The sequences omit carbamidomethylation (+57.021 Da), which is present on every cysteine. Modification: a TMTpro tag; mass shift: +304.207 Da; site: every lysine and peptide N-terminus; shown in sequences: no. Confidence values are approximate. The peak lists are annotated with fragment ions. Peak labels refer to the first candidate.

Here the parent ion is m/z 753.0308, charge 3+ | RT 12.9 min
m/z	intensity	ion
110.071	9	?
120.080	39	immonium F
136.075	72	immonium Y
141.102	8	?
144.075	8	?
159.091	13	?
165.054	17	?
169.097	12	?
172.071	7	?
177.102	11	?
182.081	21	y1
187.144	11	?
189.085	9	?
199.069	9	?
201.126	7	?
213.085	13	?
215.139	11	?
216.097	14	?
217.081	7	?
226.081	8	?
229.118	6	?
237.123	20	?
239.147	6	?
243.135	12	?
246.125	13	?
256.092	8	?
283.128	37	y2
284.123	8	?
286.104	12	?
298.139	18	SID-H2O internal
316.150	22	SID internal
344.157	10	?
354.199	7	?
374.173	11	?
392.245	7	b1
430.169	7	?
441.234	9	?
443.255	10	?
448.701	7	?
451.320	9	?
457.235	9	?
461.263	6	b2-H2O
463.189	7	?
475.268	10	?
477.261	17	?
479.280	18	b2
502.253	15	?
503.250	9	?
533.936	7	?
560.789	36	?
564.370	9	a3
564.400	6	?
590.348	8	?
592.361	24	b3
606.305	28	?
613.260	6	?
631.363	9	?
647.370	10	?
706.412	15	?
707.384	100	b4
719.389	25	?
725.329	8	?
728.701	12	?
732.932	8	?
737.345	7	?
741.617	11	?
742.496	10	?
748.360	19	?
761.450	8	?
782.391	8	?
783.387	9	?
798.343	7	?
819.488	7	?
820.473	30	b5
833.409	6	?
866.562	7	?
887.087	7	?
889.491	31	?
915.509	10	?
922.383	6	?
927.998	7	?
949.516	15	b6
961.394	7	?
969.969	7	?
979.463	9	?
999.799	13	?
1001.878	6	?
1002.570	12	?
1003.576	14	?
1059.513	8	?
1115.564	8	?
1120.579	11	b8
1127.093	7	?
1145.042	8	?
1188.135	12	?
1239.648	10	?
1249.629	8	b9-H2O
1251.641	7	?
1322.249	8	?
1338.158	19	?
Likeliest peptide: SSIDIENGFISESQYTY (confidence 0.99)
Modifications: only the fixed ones; Calculated monoisotopic mass: 2256.0759 Da; Precursor error: -2.3 ppm; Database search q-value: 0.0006; Protein's organism: Homo sapiens; Specificity: one end was not made by the enzyme; Order taken from the database: N7-G8, F9-Y15

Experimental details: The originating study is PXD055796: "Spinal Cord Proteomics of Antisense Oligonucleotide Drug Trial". Species of origin: Homo sapiens. Sample details: run type: fraction series; material: spinal cord tissue; extract: high-pH reversed-phase peptide fraction; fraction: 55. The digesting enzyme was trypsin. Spectra were recorded on Orbitrap Astral using HCD fragmentation.